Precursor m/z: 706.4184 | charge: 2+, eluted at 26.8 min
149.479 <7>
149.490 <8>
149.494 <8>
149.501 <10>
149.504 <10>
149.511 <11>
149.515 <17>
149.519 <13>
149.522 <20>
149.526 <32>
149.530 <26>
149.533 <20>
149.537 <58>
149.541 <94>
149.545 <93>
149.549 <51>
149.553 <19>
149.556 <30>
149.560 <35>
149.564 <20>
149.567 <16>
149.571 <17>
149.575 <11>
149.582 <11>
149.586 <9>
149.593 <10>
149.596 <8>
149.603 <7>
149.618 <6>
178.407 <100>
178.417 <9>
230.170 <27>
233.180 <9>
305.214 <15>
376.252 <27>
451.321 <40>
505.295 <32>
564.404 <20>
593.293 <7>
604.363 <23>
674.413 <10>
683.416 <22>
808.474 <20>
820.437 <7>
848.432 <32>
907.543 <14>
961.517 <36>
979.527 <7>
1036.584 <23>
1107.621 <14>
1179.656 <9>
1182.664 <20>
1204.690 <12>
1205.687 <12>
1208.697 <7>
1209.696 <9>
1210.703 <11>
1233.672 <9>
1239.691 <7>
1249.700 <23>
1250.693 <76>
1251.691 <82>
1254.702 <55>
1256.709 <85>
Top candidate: [TMTpro]-AEVEDLK[TMTpro]
Chance of being right: 90%
Alternative assignments: none in contention
Calculated mass: 1410.8215 Da | Share of listed intensity explained: 18% | Bonds covered: 5 of 6 | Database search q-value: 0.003 | Protein match: Centrosomal protein of 290 kDa (CEP290, O15078) | Measured neutral mass: 1410.822 Da
Labelled peaks: whole tag (305.21), b1 (376.25), y1 (451.32), b2 (505.30), y2 (564.40), b3 (604.36), y4 (808.47), a5 (820.44), b5 (848.43), y5 (907.54), b6 (961.52), y6 (1036.58)

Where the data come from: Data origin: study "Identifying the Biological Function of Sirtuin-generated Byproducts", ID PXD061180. Sample: Homo sapiens. Sample conditions: strain: HCT116; material: cell lysate; extract: soluble fraction after 48-58 °C heat gradient; multiplexed treatments: water control, O-acetyl-ADP-ribose, ADP-ribose, nicotinamide, NAD, AMP (1 mM each). The digestion used trypsin. Mass spectrometer Orbitrap Fusion Lumos, fragmentation HCD.